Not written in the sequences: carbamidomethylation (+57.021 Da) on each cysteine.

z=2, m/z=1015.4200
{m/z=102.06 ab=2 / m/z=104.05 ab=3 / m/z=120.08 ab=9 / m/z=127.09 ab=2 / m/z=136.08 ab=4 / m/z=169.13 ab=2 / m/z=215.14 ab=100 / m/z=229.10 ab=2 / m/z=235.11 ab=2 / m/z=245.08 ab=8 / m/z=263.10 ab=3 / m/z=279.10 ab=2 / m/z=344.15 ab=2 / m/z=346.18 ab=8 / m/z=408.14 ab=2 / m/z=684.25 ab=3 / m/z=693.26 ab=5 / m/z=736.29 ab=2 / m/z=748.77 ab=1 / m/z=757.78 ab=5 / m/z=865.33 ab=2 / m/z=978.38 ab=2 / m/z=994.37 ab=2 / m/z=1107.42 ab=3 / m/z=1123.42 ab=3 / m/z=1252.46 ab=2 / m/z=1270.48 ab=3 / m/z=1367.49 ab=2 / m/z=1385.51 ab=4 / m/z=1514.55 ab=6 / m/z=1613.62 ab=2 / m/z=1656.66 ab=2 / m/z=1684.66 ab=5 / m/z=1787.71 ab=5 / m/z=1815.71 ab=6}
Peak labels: y2 215.14, y3 346.18, b2 263.10, b8 978.38, b9 1107.42, b10 1270.48, b11 1385.51, b11^2 693.26, b12 1514.55, b12^2 757.78, b13 1613.62, b14 1684.66, b15 1815.71, b11-H2O^2 684.25, b12-H2O^2 748.77, a2 235.11, a14 1656.66, a15 1787.71, internal-MP 229.10, internal-DE 245.08, internal-YD 279.10, internal-DEV 344.15, internal-DEY 408.14, Imm-E 102.06, Imm-M 104.05, Imm-F 120.08, Imm-Y 136.08
First choice: FDEEEGRDEYDEVAMPV
Estimated probability: 0.99
Mods: none; Chemical formula: C86H124N20O35S; Theoretical neutral mass: 2028.8259 Da; Cleavages seen: 9 of 16; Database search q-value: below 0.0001; Species: Homo sapiens; Precursor neutral mass: 2028.825 Da; Order not shown by the fragments: F1-D2, E3-D8, P16-V17

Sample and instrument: Material from Homo sapiens was analysed. The sample: material: brain microvessels; extract: tryptic peptides (FASP). The sample was digested using trypsin. Mass spectrometer: Q Exactive HF. Fragmentation method: HCD.